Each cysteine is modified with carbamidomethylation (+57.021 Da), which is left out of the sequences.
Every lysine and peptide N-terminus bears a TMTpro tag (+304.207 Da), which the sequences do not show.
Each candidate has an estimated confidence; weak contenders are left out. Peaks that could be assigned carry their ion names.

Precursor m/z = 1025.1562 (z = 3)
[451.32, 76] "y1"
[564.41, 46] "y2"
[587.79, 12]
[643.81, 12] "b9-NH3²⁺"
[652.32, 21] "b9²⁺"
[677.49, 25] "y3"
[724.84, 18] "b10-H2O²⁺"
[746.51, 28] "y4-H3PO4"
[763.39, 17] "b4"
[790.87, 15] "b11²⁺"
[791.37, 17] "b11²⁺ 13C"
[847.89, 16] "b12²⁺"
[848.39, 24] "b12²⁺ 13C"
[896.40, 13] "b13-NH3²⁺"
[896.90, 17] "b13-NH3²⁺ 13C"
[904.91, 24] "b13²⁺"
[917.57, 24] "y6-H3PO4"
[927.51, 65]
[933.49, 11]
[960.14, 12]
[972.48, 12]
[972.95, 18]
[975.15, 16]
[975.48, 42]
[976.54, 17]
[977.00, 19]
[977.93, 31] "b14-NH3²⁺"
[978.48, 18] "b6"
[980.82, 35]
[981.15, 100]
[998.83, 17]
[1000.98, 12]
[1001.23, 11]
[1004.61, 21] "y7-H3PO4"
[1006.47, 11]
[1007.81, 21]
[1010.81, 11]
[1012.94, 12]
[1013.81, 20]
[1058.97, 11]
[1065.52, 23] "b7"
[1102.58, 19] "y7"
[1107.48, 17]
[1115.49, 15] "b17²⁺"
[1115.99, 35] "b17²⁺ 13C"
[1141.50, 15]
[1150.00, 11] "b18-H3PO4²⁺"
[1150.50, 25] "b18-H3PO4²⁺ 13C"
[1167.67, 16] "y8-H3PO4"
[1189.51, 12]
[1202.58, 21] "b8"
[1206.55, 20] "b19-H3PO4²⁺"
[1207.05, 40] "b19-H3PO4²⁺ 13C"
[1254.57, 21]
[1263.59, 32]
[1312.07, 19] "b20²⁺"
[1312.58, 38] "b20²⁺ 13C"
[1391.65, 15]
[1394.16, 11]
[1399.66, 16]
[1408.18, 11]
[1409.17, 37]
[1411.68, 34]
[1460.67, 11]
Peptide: NNTETNSHTYNNNYSGNS[+79.9663]IIK [secure]
Modifications: phosphorylation on S18
Calculated monoisotopic mass: 3072.4435 Da
Matched intensity: 51%
Bond coverage: 13 of 20
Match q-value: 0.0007
Protein match: Uncharacterized protein (PF3D7_1448300, Q8IKZ0)
Residues: 904-924
Order not shown by the fragments: N1-E4, T5-N6, Y10-N11, S15-N17

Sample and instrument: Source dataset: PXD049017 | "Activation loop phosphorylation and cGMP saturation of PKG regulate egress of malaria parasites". Biological source: Plasmodium falciparum 3D7. Experimental condition: strain: 3D7; material: schizonts; treatment: compound 2 for 2 h then washout for 15 min; extract: phosphopeptides (SMOAC TiO2 and Fe-NTA), high pH reversed-phase fraction; tmt mix: PKG-GFP control, pkg T695A and pkg T695E lines (rapamycin treated), 3 biological x 2 technical replicates; fraction: 4. The protease here was trypsin. The spectra come from Orbitrap Eclipse, and fragmentation was by CID.